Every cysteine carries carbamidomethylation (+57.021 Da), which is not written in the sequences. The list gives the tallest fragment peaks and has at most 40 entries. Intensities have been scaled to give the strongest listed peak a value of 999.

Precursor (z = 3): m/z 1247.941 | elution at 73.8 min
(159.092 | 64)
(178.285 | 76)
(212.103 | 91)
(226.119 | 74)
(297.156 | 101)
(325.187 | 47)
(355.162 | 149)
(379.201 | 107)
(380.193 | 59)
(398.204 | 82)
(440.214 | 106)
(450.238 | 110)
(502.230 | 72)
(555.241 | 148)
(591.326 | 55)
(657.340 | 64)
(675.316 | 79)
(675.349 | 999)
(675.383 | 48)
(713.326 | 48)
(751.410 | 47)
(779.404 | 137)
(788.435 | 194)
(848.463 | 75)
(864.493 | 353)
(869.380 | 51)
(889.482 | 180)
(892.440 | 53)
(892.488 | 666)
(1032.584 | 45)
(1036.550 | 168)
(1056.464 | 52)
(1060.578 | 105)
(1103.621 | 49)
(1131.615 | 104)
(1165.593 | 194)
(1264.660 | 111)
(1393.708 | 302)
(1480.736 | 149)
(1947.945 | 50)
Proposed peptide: SRFSLSTLPAADFPNLDDWQSEVEFTLPQATMK
Match confidence: secure
Other possibilities: none in contention
PTMs: none | Bond coverage: 16 of 32 | Species: Escherichia coli | Order not shown by the fragments: S1-L5, S6-T7, P9-A10, D12-F13, P14-D18, W19-Q20, S21-E22, P28-Q29, T31-K33
Assigned peaks: 675.349 (y6), 892.488 (b8), 864.493 (a8), 1393.708 (b13), 788.435 (y7), 1165.593 (y10), 889.482 (y8), 1036.550 (y9), 355.162 (PAAD internal), 1480.736 (y13), 555.241 (PNLDD internal), 779.404 (b7), 1264.660 (y11), 450.238 (y4), 379.201 (y3), 440.214 (PNLD internal), 1060.578 (b10), 1131.615 (b11), 297.156 (PQA internal), 212.103 (PN internal), 398.204 (PQAT internal), 226.119 (PQ internal), 502.230 (PAADF internal), 657.340 (y6-18), 159.092 (W immonium), 591.326 (b5), 1947.945 (b18), 1103.621 (a11), 325.187 (PNL internal), 751.410 (a7), 1032.584 (a10)

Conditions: Species of origin: Escherichia coli. Recorded for this sample: run type: fraction series; strain: K12; material: affinity pull-down eluate from cell lysate; genotype: SPA-tagged nusG; treatment: anti-FLAG pull-down, bait NusG; extract: sulfo-SDA crosslinked tryptic peptides, peptide size exclusion fraction; fraction: SEC fraction 06. Proteins were subjected to digestion with trypsin. Measured on Orbitrap Fusion Lumos.